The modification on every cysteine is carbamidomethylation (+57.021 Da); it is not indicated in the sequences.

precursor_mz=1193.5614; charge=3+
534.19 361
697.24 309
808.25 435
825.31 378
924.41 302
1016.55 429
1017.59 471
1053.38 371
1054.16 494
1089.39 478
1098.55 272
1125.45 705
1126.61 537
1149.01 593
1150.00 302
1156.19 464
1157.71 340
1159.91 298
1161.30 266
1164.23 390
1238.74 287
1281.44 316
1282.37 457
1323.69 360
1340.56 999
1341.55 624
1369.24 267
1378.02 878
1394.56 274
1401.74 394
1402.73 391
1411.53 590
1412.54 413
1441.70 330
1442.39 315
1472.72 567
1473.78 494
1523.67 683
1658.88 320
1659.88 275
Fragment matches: 1378.02 is b25++, 1125.45 is y9, 1523.67 is b27++, 1341.55 is y11, 1472.72 is b14, 1126.61 is y9 M+1, 1054.16 is y17++, 1473.78 is b14 M+1, 1089.39 is y18++, 1282.37 is y22++, 1016.55 is b9, 1412.54 is y12, 1401.74 is b13, 1402.73 is b13 M+1, 825.31 is y6, 534.19 is y4, 1441.70 is b26++, 1658.88 is b15, 697.24 is y5, 924.41 is y7, 1238.74 is y21++, 1659.88 is b15 M+1, 1394.56 is y12-H2O
Hits:
- DTNFALKLLSQGLAWCQGYASQ[Deamidated]SNVQYSQYH: 0.20
- DTN[Deamidated]FALKLLSQGLAWCQGYASQSNVQYSQYH: 0.20
- DTNFALKLLSQGLAWCQ[Deamidated]GYASQSNVQYSQYH: 0.15
- DTNFALKLLSQ[Deamidated]GLAWCQGYASQSNVQYSQYH: 0.15
The fragments leave the site open.

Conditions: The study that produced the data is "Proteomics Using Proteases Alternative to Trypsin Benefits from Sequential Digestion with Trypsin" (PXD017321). Organism of origin: Schizosaccharomyces pombe OY26. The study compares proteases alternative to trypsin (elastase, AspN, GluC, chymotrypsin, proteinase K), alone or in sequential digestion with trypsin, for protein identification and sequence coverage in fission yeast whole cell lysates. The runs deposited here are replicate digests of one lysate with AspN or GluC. The sample: strain: oy26; material: whole cell lysate; extract: in-gel digest with AspN. The peptides come from proteins digested with Asp-N. Fragment spectra were generated by CID and measured on LTQ Orbitrap Elite. MS2 resolution: low (0.5 m/z tolerance).